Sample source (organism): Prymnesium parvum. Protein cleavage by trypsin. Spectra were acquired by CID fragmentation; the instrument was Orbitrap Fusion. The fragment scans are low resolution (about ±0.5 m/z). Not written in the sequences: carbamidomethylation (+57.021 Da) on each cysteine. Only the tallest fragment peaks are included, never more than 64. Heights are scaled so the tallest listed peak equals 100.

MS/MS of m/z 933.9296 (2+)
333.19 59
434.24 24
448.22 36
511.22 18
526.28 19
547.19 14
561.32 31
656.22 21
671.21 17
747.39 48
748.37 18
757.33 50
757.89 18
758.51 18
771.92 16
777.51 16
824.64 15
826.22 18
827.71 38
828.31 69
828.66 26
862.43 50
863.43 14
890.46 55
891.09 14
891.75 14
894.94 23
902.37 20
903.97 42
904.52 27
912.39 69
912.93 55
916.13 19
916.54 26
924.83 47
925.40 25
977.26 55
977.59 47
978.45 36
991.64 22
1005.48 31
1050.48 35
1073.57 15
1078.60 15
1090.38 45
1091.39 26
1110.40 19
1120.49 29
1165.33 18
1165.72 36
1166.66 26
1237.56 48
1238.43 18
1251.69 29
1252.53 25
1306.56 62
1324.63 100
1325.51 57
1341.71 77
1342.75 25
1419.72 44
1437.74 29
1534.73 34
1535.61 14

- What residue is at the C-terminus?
  It is lysine (K).

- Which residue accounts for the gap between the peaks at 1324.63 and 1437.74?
  Here the gap is 113.11, a match for leucine or isoleucine (L/I) with its residue mass of 113.08.

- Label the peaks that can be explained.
  333.19 y2; 448.22 y3; 561.32 y4; 747.39 y6; 862.43 y7; 977.26 y8; 1090.38 y9; 1237.56 y10; 1324.63 y11; 1437.74 y12; 777.51 b7; 890.46 b8; 1005.48 b9; 1120.49 b10; 1306.56 b12; 1419.72 b13; 1534.73 b14; 1073.57 y9-NH3; 526.28 b5-NH3; 924.83 precursor-H2O^2; 748.37 y6 iso1; 863.43 y7 iso1; 1091.39 y9 iso1; 1238.43 y10 iso1; 1325.51 y11 iso1; 1535.61 b14 iso1

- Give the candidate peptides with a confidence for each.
  VLGCLSM[Oxidation]IDDGELDWK (prob. 99%)

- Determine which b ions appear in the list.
  b7, b8, b9, b10, b12, b13 and b14.

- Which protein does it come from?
  inorganic diphosphatase (AB1Y20_007923, A0AB34IS95), residues 171 to 186.